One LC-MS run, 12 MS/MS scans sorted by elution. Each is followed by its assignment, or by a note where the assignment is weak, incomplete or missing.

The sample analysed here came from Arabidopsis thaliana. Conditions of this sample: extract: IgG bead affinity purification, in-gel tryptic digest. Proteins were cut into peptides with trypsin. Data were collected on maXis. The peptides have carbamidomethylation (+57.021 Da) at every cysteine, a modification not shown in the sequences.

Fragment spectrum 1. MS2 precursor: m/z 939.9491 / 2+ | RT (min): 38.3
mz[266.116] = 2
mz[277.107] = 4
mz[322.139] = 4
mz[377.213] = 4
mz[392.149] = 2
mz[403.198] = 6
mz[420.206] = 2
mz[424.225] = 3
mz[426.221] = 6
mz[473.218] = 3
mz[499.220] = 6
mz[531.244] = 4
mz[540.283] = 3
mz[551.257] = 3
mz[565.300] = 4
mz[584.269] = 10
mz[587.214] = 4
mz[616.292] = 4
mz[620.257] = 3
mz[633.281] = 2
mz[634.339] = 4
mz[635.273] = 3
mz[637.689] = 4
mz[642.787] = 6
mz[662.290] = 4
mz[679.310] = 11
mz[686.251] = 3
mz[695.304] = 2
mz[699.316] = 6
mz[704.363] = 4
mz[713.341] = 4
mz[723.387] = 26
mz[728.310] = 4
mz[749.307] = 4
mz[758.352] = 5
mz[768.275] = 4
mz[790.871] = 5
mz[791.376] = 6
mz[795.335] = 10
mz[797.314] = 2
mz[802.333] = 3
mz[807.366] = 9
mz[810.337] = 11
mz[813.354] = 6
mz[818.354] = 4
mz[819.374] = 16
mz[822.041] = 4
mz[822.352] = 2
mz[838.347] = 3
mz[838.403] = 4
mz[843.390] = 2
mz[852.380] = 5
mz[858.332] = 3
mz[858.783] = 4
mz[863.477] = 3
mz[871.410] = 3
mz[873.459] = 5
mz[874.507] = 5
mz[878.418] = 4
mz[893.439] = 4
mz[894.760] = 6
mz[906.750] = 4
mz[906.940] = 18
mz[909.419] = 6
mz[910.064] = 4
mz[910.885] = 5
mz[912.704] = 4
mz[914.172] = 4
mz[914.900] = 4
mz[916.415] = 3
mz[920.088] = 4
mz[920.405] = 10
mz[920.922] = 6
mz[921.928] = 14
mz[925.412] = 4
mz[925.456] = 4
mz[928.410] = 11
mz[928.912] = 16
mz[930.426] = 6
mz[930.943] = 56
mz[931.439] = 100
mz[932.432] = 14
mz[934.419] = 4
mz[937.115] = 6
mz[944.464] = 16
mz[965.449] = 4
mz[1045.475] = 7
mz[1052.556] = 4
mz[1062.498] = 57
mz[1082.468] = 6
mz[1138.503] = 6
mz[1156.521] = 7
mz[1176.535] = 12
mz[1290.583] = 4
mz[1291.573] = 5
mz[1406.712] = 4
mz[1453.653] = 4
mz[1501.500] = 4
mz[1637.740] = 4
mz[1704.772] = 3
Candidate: QLGPGSGDDTLDPLSHNR, very high
Mods: none
Backbone bonds with an ion: 9 of 17
Identified fragments: 931.44 (p-17(2+)) | 930.94 (p-18(2+)) | 723.39 (y6) | 819.37 (y16(2+)) | 810.34 (b9-17) | 928.41 (b10) | 1156.52 (b12) | 426.22 (y3) | 1138.50 (b12-18) | 791.38 (y15(2+) 13C) | 790.87 (y15(2+)) | 1637.74 (y16) | 1453.65 (b15) | 838.40 (y7) | 1052.56 (y9) | 540.28 (b6) | 1704.77 (b17) | 633.28 (y11-17(2+)) | 695.30 (b8-17)

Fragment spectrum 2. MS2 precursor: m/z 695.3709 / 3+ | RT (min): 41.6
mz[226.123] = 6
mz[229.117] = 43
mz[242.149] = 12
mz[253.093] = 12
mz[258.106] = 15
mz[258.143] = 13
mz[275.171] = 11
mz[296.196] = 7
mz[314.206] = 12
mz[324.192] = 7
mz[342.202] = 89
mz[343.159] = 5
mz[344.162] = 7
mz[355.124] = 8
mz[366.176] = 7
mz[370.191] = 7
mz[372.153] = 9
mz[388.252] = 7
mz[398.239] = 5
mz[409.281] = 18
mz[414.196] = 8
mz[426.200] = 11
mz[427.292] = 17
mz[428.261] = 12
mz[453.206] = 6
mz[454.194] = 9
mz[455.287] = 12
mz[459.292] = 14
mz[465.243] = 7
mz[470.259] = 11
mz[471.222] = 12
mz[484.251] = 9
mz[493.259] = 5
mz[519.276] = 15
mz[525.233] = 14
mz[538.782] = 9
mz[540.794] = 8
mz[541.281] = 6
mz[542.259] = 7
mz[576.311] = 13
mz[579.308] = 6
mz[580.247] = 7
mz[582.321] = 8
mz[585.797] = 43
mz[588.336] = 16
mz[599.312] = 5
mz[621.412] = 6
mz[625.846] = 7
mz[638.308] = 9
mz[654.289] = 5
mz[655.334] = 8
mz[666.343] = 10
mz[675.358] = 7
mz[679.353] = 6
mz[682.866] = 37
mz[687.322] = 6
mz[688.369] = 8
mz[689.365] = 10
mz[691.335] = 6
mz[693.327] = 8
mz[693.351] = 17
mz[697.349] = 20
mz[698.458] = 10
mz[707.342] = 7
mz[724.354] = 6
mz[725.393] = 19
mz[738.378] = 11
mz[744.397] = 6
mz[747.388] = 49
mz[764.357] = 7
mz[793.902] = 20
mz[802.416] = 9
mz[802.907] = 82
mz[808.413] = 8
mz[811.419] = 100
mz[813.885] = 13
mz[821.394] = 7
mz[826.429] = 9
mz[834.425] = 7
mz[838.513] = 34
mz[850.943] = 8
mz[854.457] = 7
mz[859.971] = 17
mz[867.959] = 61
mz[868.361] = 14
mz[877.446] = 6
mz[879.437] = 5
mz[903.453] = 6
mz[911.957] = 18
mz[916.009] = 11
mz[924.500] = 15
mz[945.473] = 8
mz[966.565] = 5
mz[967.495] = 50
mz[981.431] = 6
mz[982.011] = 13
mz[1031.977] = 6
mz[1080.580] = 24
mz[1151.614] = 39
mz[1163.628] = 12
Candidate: DHLVVDNKPSSLLFPSSTK, high
Mods: none
Backbone bonds with an ion: 6 of 18
Source protein: NEDD1 (AXX17_At5g05480, A0A178UCX2)
Identified fragments: 859.97 (y16(2+)) | 519.28 (y5) | 253.09 (b2) | 1163.63 (y11) | 666.34 (y6) | 689.37 (p-18(3+)) | 582.32 (y11(2+)) | 366.18 (b3) | 465.24 (b4) | 903.45 (b8-18)

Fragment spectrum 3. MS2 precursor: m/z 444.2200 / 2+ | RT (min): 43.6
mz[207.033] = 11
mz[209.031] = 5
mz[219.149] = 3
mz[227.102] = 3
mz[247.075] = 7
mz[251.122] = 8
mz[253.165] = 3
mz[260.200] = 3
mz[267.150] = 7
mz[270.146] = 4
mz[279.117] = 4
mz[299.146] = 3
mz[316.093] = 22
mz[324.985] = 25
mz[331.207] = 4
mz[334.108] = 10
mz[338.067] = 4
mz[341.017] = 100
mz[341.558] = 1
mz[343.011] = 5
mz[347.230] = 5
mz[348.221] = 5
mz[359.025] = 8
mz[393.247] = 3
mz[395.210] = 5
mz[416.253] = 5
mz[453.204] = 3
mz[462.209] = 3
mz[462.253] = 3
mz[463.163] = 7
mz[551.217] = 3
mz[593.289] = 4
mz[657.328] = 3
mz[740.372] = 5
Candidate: FFMDSIK, high
Mods: none
Backbone bonds with an ion: 5 of 6
Identified fragments: 267.15 (a2) | 740.37 (y6) | 347.23 (y3) | 593.29 (y5) | 462.25 (y4) | 260.20 (y2)

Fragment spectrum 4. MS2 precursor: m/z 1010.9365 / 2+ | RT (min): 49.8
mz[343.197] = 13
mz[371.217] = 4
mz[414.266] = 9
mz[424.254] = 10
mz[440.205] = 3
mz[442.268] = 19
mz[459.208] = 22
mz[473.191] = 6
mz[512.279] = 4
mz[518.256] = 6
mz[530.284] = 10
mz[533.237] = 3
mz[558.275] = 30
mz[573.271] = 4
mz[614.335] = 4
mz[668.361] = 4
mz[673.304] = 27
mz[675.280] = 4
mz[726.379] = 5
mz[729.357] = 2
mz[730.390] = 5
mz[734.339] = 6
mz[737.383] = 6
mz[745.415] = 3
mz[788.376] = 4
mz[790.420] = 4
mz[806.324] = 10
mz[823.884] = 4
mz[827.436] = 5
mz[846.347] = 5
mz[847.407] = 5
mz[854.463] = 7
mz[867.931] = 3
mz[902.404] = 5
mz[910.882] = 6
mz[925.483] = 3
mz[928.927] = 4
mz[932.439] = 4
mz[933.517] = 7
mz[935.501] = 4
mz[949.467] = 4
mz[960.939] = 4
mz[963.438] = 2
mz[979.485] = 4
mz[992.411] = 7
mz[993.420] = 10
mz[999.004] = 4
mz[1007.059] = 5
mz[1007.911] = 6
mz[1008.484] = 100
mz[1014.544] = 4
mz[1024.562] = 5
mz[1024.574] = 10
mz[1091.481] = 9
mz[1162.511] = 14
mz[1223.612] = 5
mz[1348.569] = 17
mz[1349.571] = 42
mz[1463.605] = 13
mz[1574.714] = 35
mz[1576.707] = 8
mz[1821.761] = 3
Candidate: SLEEVDPCEDLTDDDIR, very high
Mods: only the fixed ones
Backbone bonds with an ion: 9 of 16
Identified fragments: 558.28 (b5) | 673.30 (b6) | 459.21 (b4) | 1348.57 (y11) | 1463.61 (y12) | 530.28 (a5) | 1091.48 (y9) | 518.26 (y4) | 910.88 (y15(2+)) | 734.34 (y6) | 847.41 (y7) | 846.35 (y14(2+))

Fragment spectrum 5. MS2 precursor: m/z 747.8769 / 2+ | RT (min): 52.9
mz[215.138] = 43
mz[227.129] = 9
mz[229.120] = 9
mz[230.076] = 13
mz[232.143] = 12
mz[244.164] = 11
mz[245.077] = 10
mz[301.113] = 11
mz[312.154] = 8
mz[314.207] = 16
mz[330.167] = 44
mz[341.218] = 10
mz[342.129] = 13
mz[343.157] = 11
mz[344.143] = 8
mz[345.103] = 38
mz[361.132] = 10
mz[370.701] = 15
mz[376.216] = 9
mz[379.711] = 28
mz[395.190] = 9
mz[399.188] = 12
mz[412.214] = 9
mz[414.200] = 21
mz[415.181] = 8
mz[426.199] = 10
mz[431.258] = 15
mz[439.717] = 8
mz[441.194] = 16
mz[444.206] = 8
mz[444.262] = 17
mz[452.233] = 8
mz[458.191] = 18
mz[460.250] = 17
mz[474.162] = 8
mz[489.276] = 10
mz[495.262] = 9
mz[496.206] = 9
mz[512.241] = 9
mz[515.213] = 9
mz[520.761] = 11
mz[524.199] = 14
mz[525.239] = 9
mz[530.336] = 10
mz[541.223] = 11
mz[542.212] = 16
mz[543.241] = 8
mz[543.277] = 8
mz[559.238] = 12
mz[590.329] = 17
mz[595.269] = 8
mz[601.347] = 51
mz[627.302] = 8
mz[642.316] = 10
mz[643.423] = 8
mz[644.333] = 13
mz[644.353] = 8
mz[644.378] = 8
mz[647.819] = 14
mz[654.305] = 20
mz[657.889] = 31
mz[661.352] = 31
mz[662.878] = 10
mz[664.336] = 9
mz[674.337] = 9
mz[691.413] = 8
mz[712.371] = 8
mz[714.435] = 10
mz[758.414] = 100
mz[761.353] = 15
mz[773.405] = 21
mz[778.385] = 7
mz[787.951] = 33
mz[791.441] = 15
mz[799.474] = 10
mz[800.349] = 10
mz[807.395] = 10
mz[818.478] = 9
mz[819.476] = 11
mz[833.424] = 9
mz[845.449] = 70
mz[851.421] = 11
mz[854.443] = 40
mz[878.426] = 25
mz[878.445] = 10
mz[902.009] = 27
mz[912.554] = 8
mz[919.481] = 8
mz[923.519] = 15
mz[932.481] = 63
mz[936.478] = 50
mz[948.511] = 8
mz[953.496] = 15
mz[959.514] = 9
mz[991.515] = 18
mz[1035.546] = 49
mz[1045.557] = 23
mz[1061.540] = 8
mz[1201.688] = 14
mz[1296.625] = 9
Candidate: GSESVVYEAILDGR, high
Mods: none
Backbone bonds with an ion: 7 of 13
Identified fragments: 936.48 (y8) | 1035.55 (y9) | 773.41 (y7) | 460.25 (y4) | 232.14 (y2) | 361.13 (b4) | 644.38 (y6)

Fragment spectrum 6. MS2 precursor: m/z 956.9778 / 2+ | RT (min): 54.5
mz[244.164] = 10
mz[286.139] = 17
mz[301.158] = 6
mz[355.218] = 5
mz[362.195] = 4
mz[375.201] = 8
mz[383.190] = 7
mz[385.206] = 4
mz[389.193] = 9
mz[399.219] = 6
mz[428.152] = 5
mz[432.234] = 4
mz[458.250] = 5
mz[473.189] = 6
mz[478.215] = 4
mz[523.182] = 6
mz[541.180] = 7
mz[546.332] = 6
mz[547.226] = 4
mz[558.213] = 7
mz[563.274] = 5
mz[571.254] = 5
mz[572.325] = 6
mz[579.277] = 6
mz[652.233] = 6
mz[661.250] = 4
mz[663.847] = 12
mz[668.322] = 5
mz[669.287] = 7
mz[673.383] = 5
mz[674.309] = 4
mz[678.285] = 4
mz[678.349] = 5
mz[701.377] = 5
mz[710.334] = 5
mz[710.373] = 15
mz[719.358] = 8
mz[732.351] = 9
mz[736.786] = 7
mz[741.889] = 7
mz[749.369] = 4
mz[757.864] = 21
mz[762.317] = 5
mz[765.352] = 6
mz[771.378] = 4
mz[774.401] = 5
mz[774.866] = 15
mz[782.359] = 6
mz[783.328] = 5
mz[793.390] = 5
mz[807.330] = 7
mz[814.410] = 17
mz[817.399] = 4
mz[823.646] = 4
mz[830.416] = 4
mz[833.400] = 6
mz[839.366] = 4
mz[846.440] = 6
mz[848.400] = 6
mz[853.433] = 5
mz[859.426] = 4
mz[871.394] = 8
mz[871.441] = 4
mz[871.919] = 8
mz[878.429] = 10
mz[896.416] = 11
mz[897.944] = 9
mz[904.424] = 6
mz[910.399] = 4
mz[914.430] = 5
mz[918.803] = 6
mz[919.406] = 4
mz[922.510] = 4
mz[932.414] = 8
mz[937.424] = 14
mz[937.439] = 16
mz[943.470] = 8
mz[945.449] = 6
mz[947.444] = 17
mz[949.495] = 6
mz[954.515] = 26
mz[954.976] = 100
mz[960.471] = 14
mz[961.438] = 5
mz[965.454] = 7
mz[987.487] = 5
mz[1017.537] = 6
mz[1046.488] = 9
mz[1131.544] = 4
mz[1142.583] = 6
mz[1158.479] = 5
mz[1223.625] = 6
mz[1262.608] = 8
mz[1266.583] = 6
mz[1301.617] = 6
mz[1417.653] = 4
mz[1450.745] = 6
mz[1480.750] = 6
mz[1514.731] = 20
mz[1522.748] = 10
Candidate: GIDIPDVAHVINYDM(+15.99)PK, very high
Mods: oxidation on M15
Backbone bonds with an ion: 10 of 16
Identified fragments: 757.86 (y13(2+)) | 1514.73 (y13) | 814.41 (y14(2+)) | 286.14 (b3) | 710.37 (b7) | 896.42 (y7) | 244.16 (y2) | 1522.75 (b14) | 871.92 (y15(2+)) | 669.29 (y5) | 399.22 (b4) | 1017.54 (b10) | 783.33 (y6) | 1417.65 (y12)

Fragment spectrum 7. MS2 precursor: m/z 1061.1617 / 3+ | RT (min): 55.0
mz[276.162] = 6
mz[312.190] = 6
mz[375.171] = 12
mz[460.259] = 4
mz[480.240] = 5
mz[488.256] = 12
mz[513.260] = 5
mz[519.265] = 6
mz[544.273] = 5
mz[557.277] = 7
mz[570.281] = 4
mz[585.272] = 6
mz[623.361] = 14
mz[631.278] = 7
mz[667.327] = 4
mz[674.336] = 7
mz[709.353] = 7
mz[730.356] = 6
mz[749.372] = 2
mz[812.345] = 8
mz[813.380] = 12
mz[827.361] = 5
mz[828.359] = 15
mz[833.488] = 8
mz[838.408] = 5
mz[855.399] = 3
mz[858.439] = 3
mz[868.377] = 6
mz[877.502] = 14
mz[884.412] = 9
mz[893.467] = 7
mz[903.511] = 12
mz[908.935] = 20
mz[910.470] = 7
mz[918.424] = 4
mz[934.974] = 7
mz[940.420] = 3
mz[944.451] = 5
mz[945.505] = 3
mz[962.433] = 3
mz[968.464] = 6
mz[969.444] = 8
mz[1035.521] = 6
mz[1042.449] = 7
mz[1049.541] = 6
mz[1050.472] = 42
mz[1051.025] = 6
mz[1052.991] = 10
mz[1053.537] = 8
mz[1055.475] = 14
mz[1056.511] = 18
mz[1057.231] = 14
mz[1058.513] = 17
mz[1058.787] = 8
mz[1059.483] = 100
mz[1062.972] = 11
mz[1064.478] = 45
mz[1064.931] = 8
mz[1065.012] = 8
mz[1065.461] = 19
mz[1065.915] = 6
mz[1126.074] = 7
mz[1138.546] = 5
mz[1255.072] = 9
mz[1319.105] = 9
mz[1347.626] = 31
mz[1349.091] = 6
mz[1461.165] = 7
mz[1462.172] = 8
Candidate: IM(+15.99)NLGGAGTADGVAAVLGDNDDDDAVDPHLTR, high
Mods: oxidation on M2
Backbone bonds with an ion: 10 of 31
Source protein: FACT complex subunit SSRP1 (SSRP1, Q05153)
Identified fragments: 1347.63 (y28(2+)) | 1055.48 (p-17(3+)) | 623.36 (y5) | 375.17 (b3) | 488.26 (b4) | 813.38 (b9-18) | 884.41 (b10-18) | 1255.07 (y25(2+)) | 1319.11 (y27(2+)) | 969.44 (y18(2+)) | 1461.17 (y30(2+)) | 312.19 (y5(2+)) | 585.27 (b6-17) | 730.36 (b8) | 276.16 (y2) | 1138.55 (y10) | 460.26 (a4)

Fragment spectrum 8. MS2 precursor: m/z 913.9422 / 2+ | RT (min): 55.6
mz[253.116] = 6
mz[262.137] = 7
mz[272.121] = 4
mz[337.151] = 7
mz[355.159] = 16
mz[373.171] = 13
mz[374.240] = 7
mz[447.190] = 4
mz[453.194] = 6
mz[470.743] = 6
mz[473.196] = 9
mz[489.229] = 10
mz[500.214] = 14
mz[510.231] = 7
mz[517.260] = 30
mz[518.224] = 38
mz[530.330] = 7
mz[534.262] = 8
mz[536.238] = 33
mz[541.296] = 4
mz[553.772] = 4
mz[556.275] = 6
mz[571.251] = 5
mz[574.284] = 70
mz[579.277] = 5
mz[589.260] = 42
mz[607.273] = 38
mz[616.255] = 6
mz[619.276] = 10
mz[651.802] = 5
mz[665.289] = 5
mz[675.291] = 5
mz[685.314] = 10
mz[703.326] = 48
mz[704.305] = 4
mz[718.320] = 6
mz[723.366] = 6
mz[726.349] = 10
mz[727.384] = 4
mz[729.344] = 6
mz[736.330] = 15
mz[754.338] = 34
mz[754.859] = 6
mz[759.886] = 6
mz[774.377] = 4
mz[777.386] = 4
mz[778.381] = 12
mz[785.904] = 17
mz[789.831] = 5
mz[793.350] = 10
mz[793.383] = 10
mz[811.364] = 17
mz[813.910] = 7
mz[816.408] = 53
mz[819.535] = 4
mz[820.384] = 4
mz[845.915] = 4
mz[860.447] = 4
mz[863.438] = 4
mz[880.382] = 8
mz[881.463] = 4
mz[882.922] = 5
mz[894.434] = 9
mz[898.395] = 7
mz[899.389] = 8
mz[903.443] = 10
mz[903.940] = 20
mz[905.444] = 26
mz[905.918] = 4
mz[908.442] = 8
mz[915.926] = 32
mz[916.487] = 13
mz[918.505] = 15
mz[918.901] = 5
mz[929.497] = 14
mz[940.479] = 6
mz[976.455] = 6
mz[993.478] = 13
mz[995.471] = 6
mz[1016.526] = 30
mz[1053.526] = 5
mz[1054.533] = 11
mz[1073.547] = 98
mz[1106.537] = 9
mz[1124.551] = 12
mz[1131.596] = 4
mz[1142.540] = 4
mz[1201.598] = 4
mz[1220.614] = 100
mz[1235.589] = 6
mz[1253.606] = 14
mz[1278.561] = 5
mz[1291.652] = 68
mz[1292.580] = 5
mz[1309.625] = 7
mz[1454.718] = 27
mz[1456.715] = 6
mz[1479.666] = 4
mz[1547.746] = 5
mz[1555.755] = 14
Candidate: EAATYAFGSILEGPSADK, very high
Mods: none
Backbone bonds with an ion: 13 of 17
Source protein: Importin subunit beta-1 (KPNB1, Q9FJD4)
Identified fragments: 1220.61 (y12) | 1073.55 (y11) | 574.28 (y6) | 1291.65 (y13) | 816.41 (y8) | 703.33 (y7) | 589.26 (b6-18) | 518.22 (b5-18) | 607.27 (b6) | 754.34 (b7) | 536.24 (b5) | 1016.53 (y10) | 517.26 (y5) | 1454.72 (y14) | 811.36 (b8) | 355.16 (b4-18) | 736.33 (b7-18) | 1253.61 (b12) | 1555.76 (y15) | 929.50 (y9) | 993.48 (b10-18) | 373.17 (b4) | 1124.55 (b11) | 778.38 (y15(2+)) | 793.35 (b8-18) | 726.35 (a7) | 685.31 (y7-18) | 880.38 (b9-18) | 813.91 (y16(2+)) | 898.40 (b9) | 262.14 (y2) | 1235.59 (b12-18) | 556.28 (y6-18) | 1547.75 (b16-18) | 579.28 (a6) | 272.12 (b3)

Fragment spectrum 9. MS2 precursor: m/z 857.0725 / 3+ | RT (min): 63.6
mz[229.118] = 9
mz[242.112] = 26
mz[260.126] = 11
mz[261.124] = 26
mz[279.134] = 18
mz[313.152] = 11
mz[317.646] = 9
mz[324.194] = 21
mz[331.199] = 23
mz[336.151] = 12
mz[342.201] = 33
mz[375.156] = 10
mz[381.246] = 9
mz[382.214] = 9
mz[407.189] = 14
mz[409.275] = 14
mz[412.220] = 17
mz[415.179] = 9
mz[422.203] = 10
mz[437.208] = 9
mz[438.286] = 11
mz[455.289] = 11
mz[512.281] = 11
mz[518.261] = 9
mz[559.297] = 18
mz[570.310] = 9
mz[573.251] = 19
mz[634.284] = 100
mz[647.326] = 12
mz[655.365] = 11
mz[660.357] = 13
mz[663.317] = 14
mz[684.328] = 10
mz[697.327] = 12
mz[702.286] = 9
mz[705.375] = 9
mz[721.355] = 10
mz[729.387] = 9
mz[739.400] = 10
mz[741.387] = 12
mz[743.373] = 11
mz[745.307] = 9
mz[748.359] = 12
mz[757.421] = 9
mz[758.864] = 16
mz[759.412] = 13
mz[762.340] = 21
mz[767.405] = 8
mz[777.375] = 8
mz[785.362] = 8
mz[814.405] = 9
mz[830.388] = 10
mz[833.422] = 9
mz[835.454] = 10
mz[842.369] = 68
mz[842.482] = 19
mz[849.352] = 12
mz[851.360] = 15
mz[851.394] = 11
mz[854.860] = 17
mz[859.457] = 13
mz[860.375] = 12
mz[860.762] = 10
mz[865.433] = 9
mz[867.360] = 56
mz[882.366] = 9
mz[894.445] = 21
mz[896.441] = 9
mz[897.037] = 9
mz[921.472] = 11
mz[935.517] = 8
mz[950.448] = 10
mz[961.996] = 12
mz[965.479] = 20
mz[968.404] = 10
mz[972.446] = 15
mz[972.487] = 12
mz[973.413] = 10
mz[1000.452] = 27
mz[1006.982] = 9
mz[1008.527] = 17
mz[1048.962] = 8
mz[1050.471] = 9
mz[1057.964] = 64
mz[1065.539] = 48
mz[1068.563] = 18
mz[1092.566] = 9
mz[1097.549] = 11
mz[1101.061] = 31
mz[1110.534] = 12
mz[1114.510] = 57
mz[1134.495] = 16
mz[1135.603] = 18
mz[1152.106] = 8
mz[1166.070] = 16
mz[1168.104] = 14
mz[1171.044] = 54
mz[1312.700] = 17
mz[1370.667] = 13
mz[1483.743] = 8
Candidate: EVLIDGWLHTGDVGEWQPDGSMK, high
Mods: none
Backbone bonds with an ion: 8 of 22
Identified fragments: 634.28 (y6) | 1057.96 (y19(2+)) | 1114.51 (y20(2+)) | 1171.04 (y21(2+)) | 342.20 (b3) | 1000.45 (y18(2+)) | 261.12 (y2-17) | 762.34 (y7) | 324.19 (b3-18) | 1134.50 (y10) | 455.29 (b4) | 851.39 (p-17(3+)) | 422.20 (y4) | 229.12 (b2) | 745.31 (y7-17) | 570.31 (b5) | 317.65 (y6(2+)) | 1048.96 (y19-18(2+))

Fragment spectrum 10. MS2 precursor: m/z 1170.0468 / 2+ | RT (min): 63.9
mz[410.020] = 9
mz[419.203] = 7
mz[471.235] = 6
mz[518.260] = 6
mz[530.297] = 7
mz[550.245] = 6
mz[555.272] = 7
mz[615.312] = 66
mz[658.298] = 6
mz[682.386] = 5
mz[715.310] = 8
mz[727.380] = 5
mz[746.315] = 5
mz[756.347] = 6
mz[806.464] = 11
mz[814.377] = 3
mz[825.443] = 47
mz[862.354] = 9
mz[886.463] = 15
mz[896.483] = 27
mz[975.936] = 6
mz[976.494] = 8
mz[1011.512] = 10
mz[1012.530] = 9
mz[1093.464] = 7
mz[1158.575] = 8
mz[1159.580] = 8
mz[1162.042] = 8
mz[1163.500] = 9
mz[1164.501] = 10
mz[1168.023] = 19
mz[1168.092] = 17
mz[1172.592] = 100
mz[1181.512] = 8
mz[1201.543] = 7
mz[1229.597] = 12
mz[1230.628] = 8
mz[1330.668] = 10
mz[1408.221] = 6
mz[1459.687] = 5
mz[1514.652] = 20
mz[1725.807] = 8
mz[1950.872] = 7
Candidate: ETQLTCFETAFDAPLPEDVR, very high
Mods: only the fixed ones
Backbone bonds with an ion: 10 of 19
Identified fragments: 615.31 (y5) | 825.44 (y7) | 896.48 (y8) | 1514.65 (b13) | 1229.60 (y11) | 1164.50 (b10-17) | 1330.67 (y12) | 1011.51 (y9) | 1163.50 (b10-18) | 1159.58 (y10 13C) | 1158.58 (y10) | 1181.51 (b10) | 715.31 (b6-18) | 1950.87 (b17) | 1093.46 (b9-17) | 555.27 (b5-18) | 518.26 (y4) | 1459.69 (y13)

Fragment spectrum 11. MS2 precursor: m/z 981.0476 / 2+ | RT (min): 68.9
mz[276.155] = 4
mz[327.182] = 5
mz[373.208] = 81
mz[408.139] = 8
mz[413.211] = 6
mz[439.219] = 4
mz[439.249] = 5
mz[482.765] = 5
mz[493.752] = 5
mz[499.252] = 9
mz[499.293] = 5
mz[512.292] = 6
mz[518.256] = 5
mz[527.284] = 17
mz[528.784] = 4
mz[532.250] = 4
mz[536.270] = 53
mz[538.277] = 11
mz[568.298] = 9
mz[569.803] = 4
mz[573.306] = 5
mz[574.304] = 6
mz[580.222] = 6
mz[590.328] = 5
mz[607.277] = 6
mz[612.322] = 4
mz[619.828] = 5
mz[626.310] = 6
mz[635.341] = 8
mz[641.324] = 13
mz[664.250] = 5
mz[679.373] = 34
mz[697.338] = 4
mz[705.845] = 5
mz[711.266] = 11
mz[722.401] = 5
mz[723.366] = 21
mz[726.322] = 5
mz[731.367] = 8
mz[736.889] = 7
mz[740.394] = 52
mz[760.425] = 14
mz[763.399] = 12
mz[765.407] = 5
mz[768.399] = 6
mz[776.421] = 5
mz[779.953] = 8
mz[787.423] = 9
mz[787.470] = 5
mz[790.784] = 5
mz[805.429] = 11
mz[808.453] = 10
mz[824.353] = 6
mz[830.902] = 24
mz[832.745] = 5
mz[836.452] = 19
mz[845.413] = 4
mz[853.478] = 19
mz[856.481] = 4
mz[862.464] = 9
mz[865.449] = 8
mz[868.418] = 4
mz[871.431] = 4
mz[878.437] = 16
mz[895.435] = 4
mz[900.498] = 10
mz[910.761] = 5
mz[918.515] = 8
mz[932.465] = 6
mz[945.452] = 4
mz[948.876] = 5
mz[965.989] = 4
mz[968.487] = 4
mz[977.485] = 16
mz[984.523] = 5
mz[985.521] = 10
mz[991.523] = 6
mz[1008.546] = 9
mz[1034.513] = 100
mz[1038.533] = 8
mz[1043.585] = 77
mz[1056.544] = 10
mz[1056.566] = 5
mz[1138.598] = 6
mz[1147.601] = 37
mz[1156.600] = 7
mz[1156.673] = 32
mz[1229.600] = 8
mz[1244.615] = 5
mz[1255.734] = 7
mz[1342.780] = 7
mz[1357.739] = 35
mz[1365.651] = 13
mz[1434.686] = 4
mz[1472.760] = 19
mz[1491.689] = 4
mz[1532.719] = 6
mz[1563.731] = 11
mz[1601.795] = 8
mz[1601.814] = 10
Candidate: LMVFQSVLPSVGIGALSSR, high
Mods: none
Backbone bonds with an ion: 6 of 18
Identified fragments: 1043.59 (y11) | 1156.67 (y12) | 760.43 (y8) | 805.43 (b7) | 900.50 (b8-18) | 787.42 (b7-18) | 918.52 (b8) | 1255.73 (y13) | 1342.78 (y14) | 573.31 (y6-17) | 590.33 (y6)

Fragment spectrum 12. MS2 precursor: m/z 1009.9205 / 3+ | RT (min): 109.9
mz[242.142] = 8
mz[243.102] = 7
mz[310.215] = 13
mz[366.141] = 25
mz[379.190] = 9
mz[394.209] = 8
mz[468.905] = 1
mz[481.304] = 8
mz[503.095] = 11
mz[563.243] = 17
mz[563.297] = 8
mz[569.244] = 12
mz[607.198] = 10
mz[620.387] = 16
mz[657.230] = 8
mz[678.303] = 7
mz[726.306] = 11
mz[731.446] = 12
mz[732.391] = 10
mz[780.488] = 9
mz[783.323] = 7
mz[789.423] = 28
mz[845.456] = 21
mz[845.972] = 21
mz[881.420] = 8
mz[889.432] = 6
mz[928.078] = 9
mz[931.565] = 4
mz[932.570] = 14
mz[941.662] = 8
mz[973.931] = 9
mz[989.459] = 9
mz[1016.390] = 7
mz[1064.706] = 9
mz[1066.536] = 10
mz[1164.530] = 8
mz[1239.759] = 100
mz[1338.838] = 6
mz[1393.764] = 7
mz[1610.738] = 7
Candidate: GSDFGVYGIIGGGIVALLVPVLLSVVLNGTK, low
Identified fragments: 1239.76 (y12) | 563.24 (b6) | 620.39 (y12(2+)) | 726.31 (b7) | 1066.54 (b11) | 783.32 (b8) | 1338.84 (y13)